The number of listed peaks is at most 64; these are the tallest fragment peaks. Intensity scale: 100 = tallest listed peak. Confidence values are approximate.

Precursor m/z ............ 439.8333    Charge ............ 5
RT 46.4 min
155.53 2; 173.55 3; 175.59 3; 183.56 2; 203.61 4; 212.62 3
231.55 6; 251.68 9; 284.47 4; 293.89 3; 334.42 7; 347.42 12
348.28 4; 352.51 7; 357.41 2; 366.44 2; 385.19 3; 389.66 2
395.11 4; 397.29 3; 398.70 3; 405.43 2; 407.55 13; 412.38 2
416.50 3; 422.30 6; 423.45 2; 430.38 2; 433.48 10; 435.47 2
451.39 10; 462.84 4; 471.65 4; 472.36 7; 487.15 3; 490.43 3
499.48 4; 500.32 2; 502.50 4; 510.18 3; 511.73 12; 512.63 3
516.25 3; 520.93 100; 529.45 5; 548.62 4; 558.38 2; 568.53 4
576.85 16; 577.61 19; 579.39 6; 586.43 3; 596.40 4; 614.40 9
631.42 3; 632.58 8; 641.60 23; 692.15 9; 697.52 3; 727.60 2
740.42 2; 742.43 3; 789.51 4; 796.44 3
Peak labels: 407.55 is b7^2 or y6^2, 433.48 is b4-18, 451.39 is b4, 576.85 is y9^2, 614.40 is b5, 632.58 is y10-18^2, 641.60 is y10^2, 692.15 is y11^2 or b12^2
Peptide matches:
1) LHTVYQATELPETHRMLR: confident, 99%
Molecular formula: C96H155N29O28S; Precursor mass error: -0.7 ppm; Explained intensity: 23%; Backbone bonds with an ion: 4 of 17; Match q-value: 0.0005; Source protein: short-chain acyl-CoA dehydrogenase (ACADS, A0ABM5F260); Species: Pogona vitticeps; Neutral mass: 2194.130 Da; Residues whose order the peaks leave open: L1-V4, Q6-T8, L10-R18

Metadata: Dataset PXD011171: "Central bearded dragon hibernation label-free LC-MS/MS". The sample originates from Pogona vitticeps. The protease used was trypsin. The measurements were made on Orbitrap Fusion Lumos. Expect fragment mass errors of up to 0.5 m/z.